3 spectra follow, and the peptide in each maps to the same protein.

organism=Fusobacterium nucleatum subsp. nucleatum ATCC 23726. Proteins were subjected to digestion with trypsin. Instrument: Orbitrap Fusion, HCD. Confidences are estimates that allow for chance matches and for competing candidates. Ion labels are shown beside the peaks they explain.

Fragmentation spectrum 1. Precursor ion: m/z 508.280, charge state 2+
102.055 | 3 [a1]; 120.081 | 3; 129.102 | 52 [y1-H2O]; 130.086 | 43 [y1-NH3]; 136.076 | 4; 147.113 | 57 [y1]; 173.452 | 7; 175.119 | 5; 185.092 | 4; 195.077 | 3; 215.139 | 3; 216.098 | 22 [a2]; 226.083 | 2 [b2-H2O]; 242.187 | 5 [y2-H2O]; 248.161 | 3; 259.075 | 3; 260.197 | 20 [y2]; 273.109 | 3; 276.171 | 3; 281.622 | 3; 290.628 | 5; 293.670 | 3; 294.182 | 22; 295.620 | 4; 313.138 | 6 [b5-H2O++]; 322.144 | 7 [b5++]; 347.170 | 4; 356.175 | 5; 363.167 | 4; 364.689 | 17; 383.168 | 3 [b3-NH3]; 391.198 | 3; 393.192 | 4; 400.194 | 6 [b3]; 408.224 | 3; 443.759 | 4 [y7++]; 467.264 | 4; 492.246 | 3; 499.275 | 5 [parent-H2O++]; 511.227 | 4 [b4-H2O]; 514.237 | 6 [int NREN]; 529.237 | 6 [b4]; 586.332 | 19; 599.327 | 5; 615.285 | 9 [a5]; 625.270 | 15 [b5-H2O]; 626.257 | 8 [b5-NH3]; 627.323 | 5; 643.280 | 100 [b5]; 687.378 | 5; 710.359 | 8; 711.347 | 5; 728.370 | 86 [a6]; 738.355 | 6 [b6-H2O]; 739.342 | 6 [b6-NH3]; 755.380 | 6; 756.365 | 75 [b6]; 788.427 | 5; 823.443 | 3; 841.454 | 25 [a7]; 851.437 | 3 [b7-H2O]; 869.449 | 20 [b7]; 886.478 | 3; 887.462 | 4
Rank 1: ENRENILK (prob. 98%)

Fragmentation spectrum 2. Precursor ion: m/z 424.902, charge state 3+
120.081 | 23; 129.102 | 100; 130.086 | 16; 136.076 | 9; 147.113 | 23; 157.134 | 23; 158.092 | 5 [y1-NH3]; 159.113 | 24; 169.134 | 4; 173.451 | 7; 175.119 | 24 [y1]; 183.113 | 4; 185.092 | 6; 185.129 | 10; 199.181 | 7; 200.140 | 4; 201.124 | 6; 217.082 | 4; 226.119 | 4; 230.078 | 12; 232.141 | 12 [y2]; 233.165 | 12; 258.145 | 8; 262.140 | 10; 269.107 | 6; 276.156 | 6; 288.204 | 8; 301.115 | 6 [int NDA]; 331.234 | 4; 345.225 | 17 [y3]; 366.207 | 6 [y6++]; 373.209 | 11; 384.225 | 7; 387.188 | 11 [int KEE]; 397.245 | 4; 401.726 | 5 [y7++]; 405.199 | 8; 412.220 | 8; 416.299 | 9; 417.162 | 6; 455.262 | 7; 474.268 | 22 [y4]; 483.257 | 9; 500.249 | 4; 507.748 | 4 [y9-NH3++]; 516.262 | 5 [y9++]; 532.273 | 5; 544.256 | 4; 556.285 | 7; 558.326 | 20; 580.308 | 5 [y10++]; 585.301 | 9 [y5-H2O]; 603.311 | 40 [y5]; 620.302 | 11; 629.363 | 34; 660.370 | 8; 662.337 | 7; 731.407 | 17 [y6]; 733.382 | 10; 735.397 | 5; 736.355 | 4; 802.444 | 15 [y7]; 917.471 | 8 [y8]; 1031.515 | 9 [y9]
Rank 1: IKNDAKEELGR (prob. 99%)

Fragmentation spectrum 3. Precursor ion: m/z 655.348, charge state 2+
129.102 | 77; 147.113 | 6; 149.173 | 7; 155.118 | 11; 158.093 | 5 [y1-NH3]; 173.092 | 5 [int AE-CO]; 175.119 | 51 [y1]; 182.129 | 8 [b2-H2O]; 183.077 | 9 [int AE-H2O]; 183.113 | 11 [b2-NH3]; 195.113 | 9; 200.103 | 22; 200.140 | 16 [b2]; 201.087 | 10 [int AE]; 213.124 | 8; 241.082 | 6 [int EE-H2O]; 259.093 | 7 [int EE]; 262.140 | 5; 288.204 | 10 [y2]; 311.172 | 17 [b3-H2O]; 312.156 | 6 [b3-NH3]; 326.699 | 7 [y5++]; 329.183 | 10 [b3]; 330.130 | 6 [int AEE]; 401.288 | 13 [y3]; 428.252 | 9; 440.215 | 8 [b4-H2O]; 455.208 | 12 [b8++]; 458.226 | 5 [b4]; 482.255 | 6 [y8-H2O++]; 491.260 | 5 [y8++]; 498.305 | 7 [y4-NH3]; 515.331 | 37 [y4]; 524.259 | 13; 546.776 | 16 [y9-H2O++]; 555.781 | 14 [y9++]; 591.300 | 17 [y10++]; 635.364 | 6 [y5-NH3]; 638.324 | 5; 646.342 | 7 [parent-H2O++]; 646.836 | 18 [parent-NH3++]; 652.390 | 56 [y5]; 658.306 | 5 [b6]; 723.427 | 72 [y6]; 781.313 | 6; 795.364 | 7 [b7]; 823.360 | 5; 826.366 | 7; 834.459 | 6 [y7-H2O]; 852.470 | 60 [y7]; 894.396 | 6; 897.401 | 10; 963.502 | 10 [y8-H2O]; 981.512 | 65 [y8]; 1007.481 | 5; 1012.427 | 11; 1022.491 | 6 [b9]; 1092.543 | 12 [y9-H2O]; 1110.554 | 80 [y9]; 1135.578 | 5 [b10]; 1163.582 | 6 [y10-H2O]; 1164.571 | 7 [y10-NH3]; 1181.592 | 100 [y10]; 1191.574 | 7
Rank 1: KAEEEAHNLIR (prob. 99%)

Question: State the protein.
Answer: ATP synthase subunit b (atpF, Q8RGD8).

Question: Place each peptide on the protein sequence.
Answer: KAEEEAHNLIR (85-95), ENRENILK (99-106), IKNDAKEELGR (115-125).

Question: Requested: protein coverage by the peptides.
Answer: 30 of 163 residues, which is 18%.